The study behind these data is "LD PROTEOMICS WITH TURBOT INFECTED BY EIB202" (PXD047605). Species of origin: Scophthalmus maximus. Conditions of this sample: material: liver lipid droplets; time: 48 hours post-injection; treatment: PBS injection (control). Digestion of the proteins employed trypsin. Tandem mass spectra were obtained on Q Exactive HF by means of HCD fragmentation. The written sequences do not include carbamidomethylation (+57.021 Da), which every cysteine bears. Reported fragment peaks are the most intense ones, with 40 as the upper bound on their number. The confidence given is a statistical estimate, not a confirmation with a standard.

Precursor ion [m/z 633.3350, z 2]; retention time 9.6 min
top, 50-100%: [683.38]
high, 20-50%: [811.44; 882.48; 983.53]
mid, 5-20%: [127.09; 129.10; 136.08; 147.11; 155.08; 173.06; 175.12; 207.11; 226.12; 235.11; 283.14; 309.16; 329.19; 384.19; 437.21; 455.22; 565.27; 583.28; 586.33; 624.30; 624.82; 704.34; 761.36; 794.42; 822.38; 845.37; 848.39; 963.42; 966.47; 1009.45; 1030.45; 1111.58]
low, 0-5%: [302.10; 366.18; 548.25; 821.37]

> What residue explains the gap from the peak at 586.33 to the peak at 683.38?
It works out to 97.05, which fits proline (P) (residue mass 97.05).

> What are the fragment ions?
175.12 [y1 +R], 586.33 [y5], 683.38 [y6 +P], 811.44 [y7 +Q], 882.48 [y8 +A], 983.53 [y9 +T], 1111.58 [y10 +Q], 155.08 [b2 +GP], 283.14 [b3 +Q], 384.19 [b4 +T], 455.22 [b5 +A], 583.28 [b6 +Q], 794.42 [y7-NH3], 366.18 [b4-H2O], 437.21 [b5-H2O], 565.27 [b6-H2O], 127.09 [a2], 624.82 [prec-NH3++], 226.12 [internal-PQ]

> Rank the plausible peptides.
GPQTAQPPLSNR - 0.99
Likely co-fragmented peptide: DGEDSGPYDGPR (2+, m/z 632.76): 173.06 [b2], 302.10 [b3], 329.19 [y3], 704.34 [y6], 761.36 [y7], 848.39 [y8], 963.42 [y9]